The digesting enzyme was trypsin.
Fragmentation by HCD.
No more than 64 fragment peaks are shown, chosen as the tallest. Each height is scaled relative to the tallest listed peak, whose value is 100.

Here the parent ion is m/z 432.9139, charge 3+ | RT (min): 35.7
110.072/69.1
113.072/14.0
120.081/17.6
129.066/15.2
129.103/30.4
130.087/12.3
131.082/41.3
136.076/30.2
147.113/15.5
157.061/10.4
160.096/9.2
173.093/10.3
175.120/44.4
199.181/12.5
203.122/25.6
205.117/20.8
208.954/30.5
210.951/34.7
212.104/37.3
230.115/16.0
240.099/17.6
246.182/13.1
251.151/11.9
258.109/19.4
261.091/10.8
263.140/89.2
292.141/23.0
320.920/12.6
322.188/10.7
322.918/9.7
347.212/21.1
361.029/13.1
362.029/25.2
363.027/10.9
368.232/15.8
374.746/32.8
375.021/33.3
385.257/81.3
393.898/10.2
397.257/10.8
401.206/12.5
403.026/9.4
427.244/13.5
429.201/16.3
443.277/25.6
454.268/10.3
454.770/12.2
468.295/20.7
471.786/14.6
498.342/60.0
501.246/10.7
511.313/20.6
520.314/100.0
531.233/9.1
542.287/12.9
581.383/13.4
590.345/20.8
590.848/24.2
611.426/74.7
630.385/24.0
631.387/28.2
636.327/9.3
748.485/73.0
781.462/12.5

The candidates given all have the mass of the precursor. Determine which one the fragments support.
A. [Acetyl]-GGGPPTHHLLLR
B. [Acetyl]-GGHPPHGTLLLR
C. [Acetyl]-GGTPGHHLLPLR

[Acetyl]-GGTPGHHLLPLR, labeled C.

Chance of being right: 99%
Annotation: 110.072 [imm. H] | 129.066 [a2] | 157.061 [b2] | 175.120 [y1] | 230.115 [a3] | 240.099 [b3-18] | 251.151 [int. HL] | 258.109 [b3] | 292.141 [int. PGH] | 347.212 [y9(3+)] | 368.232 [y3-17] | 374.746 [y6(2+)] | 385.257 [y3] | 429.201 [int. PGHH] | 443.277 [y7(2+)] | 471.786 [y8(2+)] | 498.342 [y4] | 520.314 [y9(2+)] | 531.233 [b6-18] | 542.287 [int. PGHHL] | 590.345 [y11-18(2+)] | 590.848 [y11-18(2+) M+1] | 611.426 [y5] | 748.485 [y6]